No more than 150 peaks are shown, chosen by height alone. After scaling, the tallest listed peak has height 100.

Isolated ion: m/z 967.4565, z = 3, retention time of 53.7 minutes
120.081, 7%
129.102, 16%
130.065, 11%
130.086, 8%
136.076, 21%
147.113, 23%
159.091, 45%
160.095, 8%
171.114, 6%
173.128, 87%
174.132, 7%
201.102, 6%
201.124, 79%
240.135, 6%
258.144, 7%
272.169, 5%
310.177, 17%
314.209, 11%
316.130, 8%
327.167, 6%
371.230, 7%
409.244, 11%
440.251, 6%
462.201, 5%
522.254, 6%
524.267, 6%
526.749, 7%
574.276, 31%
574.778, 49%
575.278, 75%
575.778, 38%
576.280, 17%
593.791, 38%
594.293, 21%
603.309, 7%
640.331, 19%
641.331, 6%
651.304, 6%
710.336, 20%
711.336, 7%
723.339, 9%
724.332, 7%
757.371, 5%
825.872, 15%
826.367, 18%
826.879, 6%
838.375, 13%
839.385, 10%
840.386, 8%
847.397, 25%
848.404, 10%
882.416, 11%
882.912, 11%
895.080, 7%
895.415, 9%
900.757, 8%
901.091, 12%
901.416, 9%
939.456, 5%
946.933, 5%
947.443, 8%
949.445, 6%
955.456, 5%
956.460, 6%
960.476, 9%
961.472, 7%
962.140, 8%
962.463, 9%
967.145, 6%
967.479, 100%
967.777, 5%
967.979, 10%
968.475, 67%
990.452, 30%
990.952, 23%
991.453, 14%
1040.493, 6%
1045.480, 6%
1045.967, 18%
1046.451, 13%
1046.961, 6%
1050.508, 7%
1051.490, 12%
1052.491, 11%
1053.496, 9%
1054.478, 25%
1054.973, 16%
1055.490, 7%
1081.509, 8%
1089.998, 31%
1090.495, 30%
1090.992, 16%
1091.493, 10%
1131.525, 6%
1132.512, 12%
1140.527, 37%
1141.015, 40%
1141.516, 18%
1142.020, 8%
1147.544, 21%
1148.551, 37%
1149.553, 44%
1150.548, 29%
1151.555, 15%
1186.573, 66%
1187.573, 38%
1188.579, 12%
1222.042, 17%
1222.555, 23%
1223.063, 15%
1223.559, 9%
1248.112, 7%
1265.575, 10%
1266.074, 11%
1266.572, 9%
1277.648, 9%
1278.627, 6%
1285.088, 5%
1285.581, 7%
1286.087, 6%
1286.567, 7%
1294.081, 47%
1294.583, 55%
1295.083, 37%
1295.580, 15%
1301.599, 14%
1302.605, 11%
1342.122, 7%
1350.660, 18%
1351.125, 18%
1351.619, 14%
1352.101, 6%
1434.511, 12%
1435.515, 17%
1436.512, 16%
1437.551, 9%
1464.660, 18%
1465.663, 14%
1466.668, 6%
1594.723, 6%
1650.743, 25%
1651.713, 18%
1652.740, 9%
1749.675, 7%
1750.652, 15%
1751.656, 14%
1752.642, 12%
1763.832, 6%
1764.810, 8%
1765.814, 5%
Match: SLLGSYTAQSELGEYDPELHGEDYVK
Reliability: almost certain
Close rivals: none in contention
Mass error: +2.7 ppm
Bonds covered: 21 of 25
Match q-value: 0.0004
Specificity: one end was not made by the enzyme
Fragment matches:
129.102: y1-H2O
130.086: y1-NH3
136.076: immonium Y
147.113: y1
171.114: int. LG
173.128: a2
174.132: a2 M+1
201.124: b2
240.135: int. LGS-H2O
258.144: int. LGS
314.209: b3
327.167: y5(2+)
371.230: b4
409.244: y3
440.251: b5-H2O
524.267: y4
593.791: y10(2+)
594.293: y10(2+) M+1
603.309: b6-H2O
651.304: y11(2+)
710.336: y6
711.336: y6 M+1
724.332: y12-NH3(2+)
825.872: y14(2+)
826.367: y14(2+) M+1
847.397: y7
848.404: y7 M+1
882.416: y15(2+)
882.912: y15(2+) M+1
900.757: y24(3+)
901.091: y24(3+) M+1
946.933: y16(2+)
947.443: y16(2+) M+1
960.476: y8
961.472: y8 M+1
990.452: y17(2+)
990.952: y17(2+) M+1
991.453: y17(2+) M+2
1045.480: y18-H2O(2+)
1045.967: y18-NH3(2+)
1054.478: y18(2+)
1054.973: y18(2+) M+1
1089.998: y19(2+)
1090.495: y19(2+) M+1
1090.992: y19(2+) M+2
1091.493: y19(2+) M+3
1131.525: y20-H2O(2+)
1140.527: y20(2+)
1186.573: y10
1187.573: y10 M+1
1188.579: y10 M+2
1222.042: y21(2+)
1265.575: y22(2+)
1266.074: y22(2+) M+1
1266.572: y22(2+) M+2
1285.088: y23-H2O(2+)
1285.581: y23-H2O(2+) M+1
1286.087: y23-H2O(2+) M+2
1294.081: y23(2+)
1294.583: y23(2+) M+1
1295.083: y23(2+) M+2
1295.580: y23(2+) M+3
1301.599: y11
1302.605: y11 M+1
1342.122: y24-NH3(2+)
1464.660: y12
1465.663: y12 M+1
1466.668: y12 M+2
1650.743: y14
1763.832: y15

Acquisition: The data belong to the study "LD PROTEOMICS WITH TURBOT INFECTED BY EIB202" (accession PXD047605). Sampled organism(s): Scophthalmus maximus. Proteins were cut into peptides with trypsin. MS2 spectra: HCD, acquired on Q Exactive HF.